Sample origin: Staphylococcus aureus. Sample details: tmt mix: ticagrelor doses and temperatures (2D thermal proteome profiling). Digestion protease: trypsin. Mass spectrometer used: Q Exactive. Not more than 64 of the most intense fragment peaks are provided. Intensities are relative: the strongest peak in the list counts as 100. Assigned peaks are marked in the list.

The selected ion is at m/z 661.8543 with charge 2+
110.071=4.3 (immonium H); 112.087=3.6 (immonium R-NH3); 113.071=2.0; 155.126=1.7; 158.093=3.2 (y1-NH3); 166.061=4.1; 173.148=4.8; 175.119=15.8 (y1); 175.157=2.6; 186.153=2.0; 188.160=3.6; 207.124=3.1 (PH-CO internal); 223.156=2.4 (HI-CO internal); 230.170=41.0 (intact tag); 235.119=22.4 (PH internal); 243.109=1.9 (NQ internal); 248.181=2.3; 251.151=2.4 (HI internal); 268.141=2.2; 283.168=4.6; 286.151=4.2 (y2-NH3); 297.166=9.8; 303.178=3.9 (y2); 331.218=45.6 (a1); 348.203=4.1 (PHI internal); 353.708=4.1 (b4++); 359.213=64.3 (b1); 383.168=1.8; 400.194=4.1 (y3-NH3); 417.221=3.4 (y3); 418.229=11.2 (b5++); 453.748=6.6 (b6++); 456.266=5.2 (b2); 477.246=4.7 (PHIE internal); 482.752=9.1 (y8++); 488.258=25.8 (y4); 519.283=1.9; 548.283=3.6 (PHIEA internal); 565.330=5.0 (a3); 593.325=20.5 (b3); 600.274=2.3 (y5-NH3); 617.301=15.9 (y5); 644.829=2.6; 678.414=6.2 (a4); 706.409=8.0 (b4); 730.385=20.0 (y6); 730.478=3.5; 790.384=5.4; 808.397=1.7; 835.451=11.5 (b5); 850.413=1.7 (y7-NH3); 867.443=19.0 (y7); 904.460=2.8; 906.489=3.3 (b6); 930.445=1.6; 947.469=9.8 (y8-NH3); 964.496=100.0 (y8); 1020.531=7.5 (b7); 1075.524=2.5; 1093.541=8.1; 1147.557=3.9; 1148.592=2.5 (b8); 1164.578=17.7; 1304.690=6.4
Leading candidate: (+229.16)-EPHIEANQR
Estimated confidence: almost certain
PTMs: a TMT 6/10/11-plex tag on the N-terminus; Molecular formula: C53[13C]4H92N17[15N]O18; Precursor mass error: -0.1 ppm; Intensity explained: 84%; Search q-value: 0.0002; Measured neutral mass: 1321.694 Da; Residues whose order the peaks leave open: none